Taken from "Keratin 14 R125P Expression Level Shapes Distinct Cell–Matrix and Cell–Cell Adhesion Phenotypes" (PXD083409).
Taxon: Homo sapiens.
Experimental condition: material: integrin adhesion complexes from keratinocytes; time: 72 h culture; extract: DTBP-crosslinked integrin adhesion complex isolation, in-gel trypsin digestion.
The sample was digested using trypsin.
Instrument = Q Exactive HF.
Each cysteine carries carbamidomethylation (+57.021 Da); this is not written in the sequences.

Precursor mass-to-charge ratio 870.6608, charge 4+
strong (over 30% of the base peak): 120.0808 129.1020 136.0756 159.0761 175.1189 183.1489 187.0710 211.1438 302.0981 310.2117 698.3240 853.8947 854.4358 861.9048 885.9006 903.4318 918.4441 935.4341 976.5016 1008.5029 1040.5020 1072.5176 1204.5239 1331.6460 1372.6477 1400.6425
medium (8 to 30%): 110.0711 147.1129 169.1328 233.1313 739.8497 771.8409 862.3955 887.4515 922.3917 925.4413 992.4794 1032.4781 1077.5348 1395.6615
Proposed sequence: DADSTEFRPNAPVPLVIDM[+15.9949]PEHNPGNLGGTM[+15.9949]R
P(correct): 90%
Calculated mass: 3478.6246 Da
Mass error: -3.0 ppm
Share of listed intensity explained: 70%
Bond coverage: 12 of 31
From protein: CTP synthase 2 (CTPS2, Q9NRF8)
Species: Homo sapiens
Observed mass: 3478.614 Da
Order taken from the database: D1-A2, S4-R8, P9-A11, P12-V13, P14-L15, I17-D18, P20-H22, P24-M31
Marked peaks:
175.1189 y1
918.4441 y9
1032.4781 y10
698.3240 y13^2
771.8409 y14^2
885.9006 y16^2
935.4341 y17^2
1040.5020 y19^2
187.0710 b2
302.0981 b3
922.3917 b8
1204.5239 b11
1400.6425 b13
1331.6460 y13-CH4SO
853.8947 y16-CH4SO^2
903.4318 y17-CH4SO^2
1008.5029 y19-CH4SO^2
159.0761 a2
1372.6477 a13
183.1489 int. PL-CO
211.1438 int. PL
310.2117 int. VPL
110.0711 immonium H
120.0808 immonium F